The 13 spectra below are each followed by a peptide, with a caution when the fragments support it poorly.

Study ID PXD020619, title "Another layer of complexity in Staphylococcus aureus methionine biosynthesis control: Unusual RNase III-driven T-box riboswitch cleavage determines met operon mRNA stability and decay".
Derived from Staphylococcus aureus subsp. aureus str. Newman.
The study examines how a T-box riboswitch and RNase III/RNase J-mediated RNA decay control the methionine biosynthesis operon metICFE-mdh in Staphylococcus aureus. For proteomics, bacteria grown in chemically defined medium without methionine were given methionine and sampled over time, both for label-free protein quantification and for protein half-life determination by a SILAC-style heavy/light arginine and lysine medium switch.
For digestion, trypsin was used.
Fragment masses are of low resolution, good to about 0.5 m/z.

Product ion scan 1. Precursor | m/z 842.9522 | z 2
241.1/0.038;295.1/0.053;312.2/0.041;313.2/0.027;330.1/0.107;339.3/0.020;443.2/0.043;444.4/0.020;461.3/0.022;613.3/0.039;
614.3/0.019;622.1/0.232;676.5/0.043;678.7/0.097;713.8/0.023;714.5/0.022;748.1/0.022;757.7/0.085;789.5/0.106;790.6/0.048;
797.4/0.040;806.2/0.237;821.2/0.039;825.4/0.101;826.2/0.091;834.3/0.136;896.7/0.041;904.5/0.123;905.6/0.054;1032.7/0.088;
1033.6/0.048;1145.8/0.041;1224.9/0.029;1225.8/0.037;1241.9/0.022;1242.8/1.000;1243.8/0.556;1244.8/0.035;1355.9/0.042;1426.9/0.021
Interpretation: [Carbamidomethyl]-NSAIPLKDLTNTNAR (85%)
Mass error: -0.3 ppm
Protein: 2,3,4,5-tetrahydropyridine-2,6-dicarboxylate N-acetyltransferase (dapH, A6QGU8)
What each peak is: 241.1 = b2-H2O; 312.2 = b3-H2O; 330.1 = b3; 461.3 = y4; 622.1 = y11^2; 676.5 = y6; 678.7 = y12^2; 757.7 = y14^2; 789.5 = y7; 790.6 = y7 isotope; 834.3 = precursor-H2O^2; 896.7 = b8; 904.5 = y8; 905.6 = y8 isotope; 1032.7 = y9; 1033.6 = y9 isotope; 1145.8 = y10; 1225.8 = y11-NH3; 1242.8 = y11; 1243.8 = y11 isotope; 1355.9 = y12; 1426.9 = y13

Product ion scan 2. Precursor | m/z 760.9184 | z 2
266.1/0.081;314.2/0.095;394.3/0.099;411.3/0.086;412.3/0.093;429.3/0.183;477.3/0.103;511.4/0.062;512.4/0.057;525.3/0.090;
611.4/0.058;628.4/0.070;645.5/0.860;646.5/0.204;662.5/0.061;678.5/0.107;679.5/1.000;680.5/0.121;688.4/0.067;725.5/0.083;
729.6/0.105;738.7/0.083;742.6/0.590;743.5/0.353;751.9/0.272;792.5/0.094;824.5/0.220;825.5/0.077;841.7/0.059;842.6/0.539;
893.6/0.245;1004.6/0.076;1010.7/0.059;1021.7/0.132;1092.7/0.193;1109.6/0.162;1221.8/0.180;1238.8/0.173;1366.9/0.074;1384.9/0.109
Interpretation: K[Label:13C(6)15N(2)]YEAQTIPAVEQK[Label:13C(6)15N(2)] (99%)
Mass error: +0.4 ppm
Protein: Putative NAD(P)H nitroreductase SAV2523 (SAV2523, Q99RB2)
What each peak is: 394.3 = y3-H2O; 411.3 = b3-H2O; 412.3 = y3 or b3-NH3; 429.3 = b3; 511.4 = y4; 611.4 = b5-NH3; 628.4 = b5; 662.5 = y6-NH3; 679.5 = y6; 680.5 = y6 isotope; 751.9 = precursor-H2O^2; 792.5 = y7; 824.5 = b7-H2O; 842.6 = b7; 893.6 = y8; 1004.6 = y9-NH3; 1010.7 = b9; 1021.7 = y9; 1092.7 = y10; 1109.6 = b10; 1221.8 = y11; 1238.8 = b11; 1384.9 = y12

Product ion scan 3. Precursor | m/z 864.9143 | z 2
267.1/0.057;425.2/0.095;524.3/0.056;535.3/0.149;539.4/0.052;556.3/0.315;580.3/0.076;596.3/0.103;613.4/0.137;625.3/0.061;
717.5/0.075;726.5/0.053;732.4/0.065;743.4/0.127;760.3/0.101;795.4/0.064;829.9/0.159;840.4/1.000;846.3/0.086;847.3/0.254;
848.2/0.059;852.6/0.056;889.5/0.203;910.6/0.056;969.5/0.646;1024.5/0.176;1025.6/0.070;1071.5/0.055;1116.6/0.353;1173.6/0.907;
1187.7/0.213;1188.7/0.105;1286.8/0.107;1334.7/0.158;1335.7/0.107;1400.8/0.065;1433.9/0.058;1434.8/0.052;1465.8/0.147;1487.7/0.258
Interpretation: [Carbamidomethyl]-ALSNLGFEPYFEER (70%)
What each peak is: 425.2 = b4-H2O; 539.4 = b5-NH3; 556.3 = b5; 580.3 = y4; 596.3 = b6-NH3; 613.4 = b6; 726.5 = y5-NH3; 732.4 = a7; 743.4 = y5; 760.3 = b7; 840.4 = y6; 889.5 = b8; 969.5 = y7; 1116.6 = y8; 1173.6 = y9; 1286.8 = y10; 1400.8 = y11; 1487.7 = y12

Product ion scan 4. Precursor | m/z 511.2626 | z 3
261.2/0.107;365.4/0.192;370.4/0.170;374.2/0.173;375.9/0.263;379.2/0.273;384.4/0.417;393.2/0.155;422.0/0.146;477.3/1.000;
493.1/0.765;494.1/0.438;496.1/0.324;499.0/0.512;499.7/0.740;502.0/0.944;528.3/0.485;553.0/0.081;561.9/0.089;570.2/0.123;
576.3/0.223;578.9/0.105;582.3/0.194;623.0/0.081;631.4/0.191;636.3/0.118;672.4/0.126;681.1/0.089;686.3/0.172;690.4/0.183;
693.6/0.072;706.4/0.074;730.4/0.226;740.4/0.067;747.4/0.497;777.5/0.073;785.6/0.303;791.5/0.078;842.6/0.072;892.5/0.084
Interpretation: GNVK[Carbamidomethyl]ETVGNVTDNK (30%) / GNVKE[Carbamidomethyl]TVGNVTDNK (30%) / [Carbamidomethyl]-GNVKETVGNVTDNK (15%)
Same sequence; the site is what is uncertain.
What each peak is (best match): 261.2 = y2; 365.4 = y7-H2O^2; 374.2 = y7^2; 384.4 = b7-H2O^2; 393.2 = b7^2; 422.0 = b8^2; 477.3 = y4; 528.3 = b10^2; 576.3 = y5; 578.9 = b11^2; 631.4 = y11^2; 636.3 = b12^2; 681.1 = y12^2; 686.3 = b6; 690.4 = y6; 693.6 = b13^2; 747.4 = y7; 785.6 = b7; 842.6 = b8

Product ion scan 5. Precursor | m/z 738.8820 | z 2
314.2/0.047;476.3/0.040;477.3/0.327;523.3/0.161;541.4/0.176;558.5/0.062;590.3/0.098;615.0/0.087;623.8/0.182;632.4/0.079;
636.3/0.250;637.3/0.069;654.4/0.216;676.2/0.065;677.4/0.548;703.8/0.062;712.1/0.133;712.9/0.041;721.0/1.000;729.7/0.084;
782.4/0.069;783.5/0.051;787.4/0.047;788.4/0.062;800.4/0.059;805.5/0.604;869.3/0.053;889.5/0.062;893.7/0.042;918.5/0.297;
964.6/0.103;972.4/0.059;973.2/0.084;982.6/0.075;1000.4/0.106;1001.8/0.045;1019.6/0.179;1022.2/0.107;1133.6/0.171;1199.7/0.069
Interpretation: ETLNTLQSLYER[Label:13C(6)15N(4)] (99%)
Mass error: -0.1 ppm
Protein: DNA topoisomerase 3 (topB, Q99S17)
What each peak is: 314.2 = y2; 477.3 = y3; 541.4 = b5-H2O; 590.3 = y4; 615.0 = y10-H2O^2; 623.8 = y10^2; 654.4 = b6-H2O; 677.4 = y5; 782.4 = b7-H2O; 787.4 = y6-H2O; 788.4 = y6-NH3; 800.4 = b7; 805.5 = y6; 918.5 = y7; 982.6 = b9-H2O; 1000.4 = b9; 1019.6 = y8; 1133.6 = y9

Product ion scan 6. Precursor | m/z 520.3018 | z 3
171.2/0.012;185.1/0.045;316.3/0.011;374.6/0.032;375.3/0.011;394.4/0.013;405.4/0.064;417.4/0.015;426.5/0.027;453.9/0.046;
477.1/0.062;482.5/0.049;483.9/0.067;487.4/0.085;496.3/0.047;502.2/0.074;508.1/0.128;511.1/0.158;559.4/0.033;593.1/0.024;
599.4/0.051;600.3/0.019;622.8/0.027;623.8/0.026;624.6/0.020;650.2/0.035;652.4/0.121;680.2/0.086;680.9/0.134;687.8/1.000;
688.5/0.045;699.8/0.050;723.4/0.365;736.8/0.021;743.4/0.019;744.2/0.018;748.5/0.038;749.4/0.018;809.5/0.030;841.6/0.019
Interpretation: IAAGEVVER[Label:13C(6)15N(4)]PSSVVK[Label:13C(6)15N(2)] (90%)
Mass error: -0.6 ppm
Protein: DNA mismatch repair protein MutL (mutL, A6QGJ5)
What each peak is: 185.1 = b2; 508.1 = b10-H2O^2; 559.4 = y10^2; 652.4 = y12^2; 687.8 = y13^2; 723.4 = y14^2

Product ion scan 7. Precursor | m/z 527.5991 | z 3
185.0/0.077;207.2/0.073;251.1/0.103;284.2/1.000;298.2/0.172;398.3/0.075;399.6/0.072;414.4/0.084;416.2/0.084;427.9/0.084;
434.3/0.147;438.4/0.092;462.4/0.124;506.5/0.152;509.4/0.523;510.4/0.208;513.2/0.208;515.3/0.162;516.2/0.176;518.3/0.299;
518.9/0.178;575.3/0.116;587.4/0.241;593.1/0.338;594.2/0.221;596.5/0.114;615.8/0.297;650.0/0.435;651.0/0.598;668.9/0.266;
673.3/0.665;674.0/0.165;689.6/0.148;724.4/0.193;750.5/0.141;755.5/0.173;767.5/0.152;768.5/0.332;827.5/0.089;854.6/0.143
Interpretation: FANEIQQYGFEVK[Label:13C(6)15N(2)] (55%)
What each peak is: 416.2 = b7^2; 462.4 = b4; 575.3 = b5; 587.4 = y5; 750.5 = y6

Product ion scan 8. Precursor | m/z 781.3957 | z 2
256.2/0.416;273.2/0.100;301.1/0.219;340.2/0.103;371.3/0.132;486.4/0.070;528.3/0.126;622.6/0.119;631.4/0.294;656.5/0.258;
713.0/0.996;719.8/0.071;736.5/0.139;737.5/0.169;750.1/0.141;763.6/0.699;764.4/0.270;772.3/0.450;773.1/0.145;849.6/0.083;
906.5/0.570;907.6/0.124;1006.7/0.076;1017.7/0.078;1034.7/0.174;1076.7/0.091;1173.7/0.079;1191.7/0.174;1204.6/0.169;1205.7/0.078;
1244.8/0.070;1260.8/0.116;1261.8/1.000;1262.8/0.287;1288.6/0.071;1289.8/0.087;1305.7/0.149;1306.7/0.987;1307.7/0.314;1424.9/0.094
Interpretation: HYGGLQGLNK[Label:13C(6)15N(2)]DDAR[Label:13C(6)15N(4)] (99%)
Mass error: +0.3 ppm
Protein: 2,3-bisphosphoglycerate-dependent phosphoglycerate mutase (gpmA, A6QJQ5)
What each peak is: 256.2 = y2; 273.2 = a2; 301.1 = b2; 340.2 = b3-H2O; 371.3 = y3; 486.4 = y4; 528.3 = b5; 622.6 = y5 or y12-H2O^2; 631.4 = y12^2; 656.5 = b6; 713.0 = y13^2; 736.5 = y6; 772.3 = precursor-H2O^2; 849.6 = y7; 906.5 = y8; 907.6 = y8 isotope; 1017.7 = y9-NH3; 1034.7 = y9; 1076.7 = b10; 1173.7 = b11-H2O; 1191.7 = b11; 1204.6 = y11; 1205.7 = y11 isotope; 1244.8 = y12-NH3; 1261.8 = y12; 1262.8 = y12 isotope; 1288.6 = b12-H2O; 1289.8 = b12-NH3; 1306.7 = b12; 1307.7 = b12 isotope; 1424.9 = y13

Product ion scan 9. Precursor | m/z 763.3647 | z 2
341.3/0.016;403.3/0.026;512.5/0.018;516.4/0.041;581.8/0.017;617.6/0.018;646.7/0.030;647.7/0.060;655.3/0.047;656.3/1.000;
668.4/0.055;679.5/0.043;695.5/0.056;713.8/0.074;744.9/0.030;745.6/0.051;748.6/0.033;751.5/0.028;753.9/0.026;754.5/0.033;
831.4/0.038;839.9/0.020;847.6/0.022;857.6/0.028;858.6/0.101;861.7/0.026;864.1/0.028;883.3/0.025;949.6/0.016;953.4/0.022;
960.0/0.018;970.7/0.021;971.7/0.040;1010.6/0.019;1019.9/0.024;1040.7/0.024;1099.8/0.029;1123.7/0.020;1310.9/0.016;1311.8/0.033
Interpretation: VDPDQLYYLM[Oxidation]SR[Label:13C(6)15N(4)] (99%)
Mass error: -0.6 ppm
Protein: FeS assembly protein SufD (sufD, A0A0H3KFA1)
What each peak is: 656.3 = y10^2; 668.4 = b6; 695.5 = y5; 754.5 = precursor-H2O^2; 831.4 = b7; 858.6 = y6; 971.7 = y7; 1099.8 = y8; 1311.8 = y10

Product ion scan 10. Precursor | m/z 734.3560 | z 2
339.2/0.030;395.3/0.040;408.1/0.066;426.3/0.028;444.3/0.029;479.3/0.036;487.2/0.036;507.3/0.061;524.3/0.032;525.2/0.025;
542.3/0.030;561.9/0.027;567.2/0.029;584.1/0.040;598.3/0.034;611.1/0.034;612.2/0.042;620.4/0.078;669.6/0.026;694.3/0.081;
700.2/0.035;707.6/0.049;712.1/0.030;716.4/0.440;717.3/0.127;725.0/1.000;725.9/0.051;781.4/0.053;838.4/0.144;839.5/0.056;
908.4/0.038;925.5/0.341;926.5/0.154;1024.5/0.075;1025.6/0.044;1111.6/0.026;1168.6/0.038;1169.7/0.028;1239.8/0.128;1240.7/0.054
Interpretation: Q[Deamidated]VAGSVSGSGNQTFK (55%) / QVAGSVSGSGNQTFK picked at isotope +1 (30%)
What each peak is (best match): 339.2 = b4-H2O; 395.3 = y3; 426.3 = b5-H2O; 444.3 = b5; 612.2 = b7-H2O; 694.3 = y6; 725.0 = precursor-H2O^2; 781.4 = y7; 838.4 = y8; 839.5 = y8 isotope; 908.4 = y9-NH3; 925.5 = y9; 926.5 = y9 isotope; 1024.5 = y10; 1025.6 = y10 isotope; 1111.6 = y11; 1168.6 = y12; 1169.7 = y12 isotope; 1239.8 = y13; 1240.7 = y13 isotope

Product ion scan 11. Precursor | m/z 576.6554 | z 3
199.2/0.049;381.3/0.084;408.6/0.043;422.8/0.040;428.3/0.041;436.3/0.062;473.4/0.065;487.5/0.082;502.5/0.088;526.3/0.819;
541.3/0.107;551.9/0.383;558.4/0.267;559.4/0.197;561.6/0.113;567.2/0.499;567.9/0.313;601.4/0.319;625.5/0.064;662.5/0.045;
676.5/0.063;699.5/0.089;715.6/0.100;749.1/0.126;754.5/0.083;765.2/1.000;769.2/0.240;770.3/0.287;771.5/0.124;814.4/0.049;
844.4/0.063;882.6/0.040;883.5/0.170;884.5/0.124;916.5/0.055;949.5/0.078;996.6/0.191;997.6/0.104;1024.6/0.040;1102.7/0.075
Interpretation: VVVIHQPAEEVPPGGAK picked at isotope +1 (99%)
Protein: Peptidase M20 dimerisation domain-containing protein (NWMN_0047, A0A0H3K5J0)
What each peak is: 199.2 = b2; 422.8 = b8^2; 487.5 = b9^2; 526.3 = y6; 551.9 = b10^2; 601.4 = b11^2; 625.5 = y7; 676.5 = b6; 715.6 = y14^2; 754.5 = y8; 765.2 = y15^2; 814.4 = y16^2; 844.4 = b8; 883.5 = y9; 884.5 = y9 isotope; 1102.7 = b10

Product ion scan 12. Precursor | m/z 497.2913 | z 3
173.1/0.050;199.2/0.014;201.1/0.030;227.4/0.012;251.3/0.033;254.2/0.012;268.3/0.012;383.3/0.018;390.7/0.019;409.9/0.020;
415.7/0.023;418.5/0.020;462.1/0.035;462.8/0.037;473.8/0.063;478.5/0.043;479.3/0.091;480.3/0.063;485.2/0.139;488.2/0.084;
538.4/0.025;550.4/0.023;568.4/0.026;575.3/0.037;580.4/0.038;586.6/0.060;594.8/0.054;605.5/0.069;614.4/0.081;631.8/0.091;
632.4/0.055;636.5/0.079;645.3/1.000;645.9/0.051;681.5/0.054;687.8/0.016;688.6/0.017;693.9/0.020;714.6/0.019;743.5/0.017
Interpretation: SITLR[Label:13C(6)15N(4)]PEGTAAVVR[Label:13C(6)15N(4)] (35%)
What each peak is: 173.1 = a2; 201.1 = b2; 538.4 = y10^2; 645.3 = y12^2

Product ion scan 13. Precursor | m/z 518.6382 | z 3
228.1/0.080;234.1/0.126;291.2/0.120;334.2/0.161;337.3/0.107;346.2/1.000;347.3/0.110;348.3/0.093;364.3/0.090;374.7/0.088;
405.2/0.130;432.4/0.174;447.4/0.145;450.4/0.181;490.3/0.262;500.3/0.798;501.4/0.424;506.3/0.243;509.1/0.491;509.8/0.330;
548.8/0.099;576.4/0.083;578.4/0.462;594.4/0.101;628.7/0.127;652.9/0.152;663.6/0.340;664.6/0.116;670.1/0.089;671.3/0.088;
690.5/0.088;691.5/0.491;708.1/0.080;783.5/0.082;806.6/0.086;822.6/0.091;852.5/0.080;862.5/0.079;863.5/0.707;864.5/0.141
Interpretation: R[Label:13C(6)15N(4)]PSVQIGDPFVGK[Label:13C(6)15N(2)]K[Label:13C(6)15N(2)] (99%)
Mass error: -0.5 ppm
Protein: Phosphoribosylformylglycinamidine synthase subunit PurL (purL, A6QFS7)
What each peak is: 291.2 = y2; 346.2 = b6^2 or y6^2; 348.3 = y3; 374.7 = b7^2; 432.4 = b8^2 or y8^2; 447.4 = y4; 450.4 = b4; 578.4 = b5; 594.4 = y5; 691.5 = y6 or b6; 806.6 = y7; 863.5 = y8 or b8